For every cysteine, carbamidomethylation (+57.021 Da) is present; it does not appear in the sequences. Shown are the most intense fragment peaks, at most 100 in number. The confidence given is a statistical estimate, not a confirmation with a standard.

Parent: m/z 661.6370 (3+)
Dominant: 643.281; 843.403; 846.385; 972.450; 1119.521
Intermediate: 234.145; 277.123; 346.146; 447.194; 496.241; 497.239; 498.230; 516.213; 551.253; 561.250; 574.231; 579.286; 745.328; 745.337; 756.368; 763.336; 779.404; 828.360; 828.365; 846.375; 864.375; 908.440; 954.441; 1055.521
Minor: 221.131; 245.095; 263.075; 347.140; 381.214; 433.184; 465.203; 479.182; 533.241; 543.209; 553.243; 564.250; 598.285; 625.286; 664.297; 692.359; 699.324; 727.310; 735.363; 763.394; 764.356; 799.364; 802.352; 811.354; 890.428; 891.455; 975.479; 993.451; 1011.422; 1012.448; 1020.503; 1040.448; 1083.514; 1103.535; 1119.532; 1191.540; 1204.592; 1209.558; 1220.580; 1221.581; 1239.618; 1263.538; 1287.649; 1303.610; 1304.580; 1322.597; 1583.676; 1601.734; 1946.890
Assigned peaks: y2 = 234.15, FE internal = 277.12, b3 = 346.15, y3 = 381.21, b4 = 447.19, TFES internal = 465.20, y4 = 496.24, b5-18 = 516.21, y9-18(2+) = 551.25, y5-64 = 579.29, b6-64 = 598.29, y5 = 643.28, b7-18 = 745.33, y6 = 756.37, b7 = 763.34, y7-64 = 779.40, y7 = 843.40, b8-18 = 846.38, b8 = 864.38, y8-64 = 908.44, y8-18 = 954.44, y8 = 972.45, b9-18 = 993.45, y9 = 1119.52, y10 = 1220.58, y10 iso1 = 1221.58, y11-18 = 1303.61, y11-17 = 1304.58, b12-18 = 1322.60
Shortlist:
  TPM(+15.99)TSQTTFESLM(+15.99)DFSK (confidence 99%)
Modified residues: oxidation on M3 and oxidation on M13
Formula: C84H131N19O32S2
Calculated monoisotopic mass: 1981.8649 Da
Mass error: +12.2 ppm
Share of listed intensity explained: 60%
Bond coverage: 11 of 16
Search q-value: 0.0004
Protein's organism: Xenopus laevis

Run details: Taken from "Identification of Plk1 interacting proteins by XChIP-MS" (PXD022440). Sample species: Xenopus laevis. The study asks which chromatin-bound and nuclear proteins interact with Polo-like kinase 1 during unperturbed DNA replication in Xenopus egg extracts. Sperm nuclei replicated in extract for 15 or 60 minutes were cross-linked, their chromatin was sheared, and it was immunoprecipitated with anti-Plk1 or pre-immune control serum before shotgun proteomics. Recorded for this sample: material: chromatin immunoprecipitate from sperm nuclei replicated in egg extract; extract: formaldehyde cross-linked chromatin immunoprecipitation, in-gel tryptic digest. The proteins had been digested by trypsin. Source instrument: TripleTOF 4600.